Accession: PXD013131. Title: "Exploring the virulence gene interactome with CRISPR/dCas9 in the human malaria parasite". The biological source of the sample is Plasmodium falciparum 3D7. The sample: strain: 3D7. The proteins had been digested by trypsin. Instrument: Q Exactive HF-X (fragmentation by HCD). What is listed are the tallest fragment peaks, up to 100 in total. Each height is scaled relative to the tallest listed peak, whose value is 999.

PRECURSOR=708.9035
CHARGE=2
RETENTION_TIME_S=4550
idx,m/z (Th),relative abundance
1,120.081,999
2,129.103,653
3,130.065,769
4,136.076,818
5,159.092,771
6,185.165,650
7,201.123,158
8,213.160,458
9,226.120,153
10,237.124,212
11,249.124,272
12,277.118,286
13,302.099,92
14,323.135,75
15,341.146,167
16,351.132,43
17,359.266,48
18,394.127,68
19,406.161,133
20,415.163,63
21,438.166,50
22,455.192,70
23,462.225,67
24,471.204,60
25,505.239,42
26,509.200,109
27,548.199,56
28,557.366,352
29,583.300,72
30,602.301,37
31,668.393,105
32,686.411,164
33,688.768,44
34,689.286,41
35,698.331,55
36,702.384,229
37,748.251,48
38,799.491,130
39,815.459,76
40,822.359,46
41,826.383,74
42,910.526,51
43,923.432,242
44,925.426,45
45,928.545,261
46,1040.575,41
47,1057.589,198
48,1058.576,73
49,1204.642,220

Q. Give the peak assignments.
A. 120.081: F immonium, 129.103: y1-H2O, 185.165: a2, 213.160: b2, 557.366: y5, 928.545: y8, 1204.642: y10, 1057.589: y9, 686.411: y6, 406.161: int. FEE, 799.491: y7, 668.393: y6-H2O, 910.526: y8-H2O, 359.266: y3

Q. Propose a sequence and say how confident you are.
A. {"VLFEEIEPTLVK": "99%"}

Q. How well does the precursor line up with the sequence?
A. Error +0.9 ppm vs. calculated m/z 708.9029.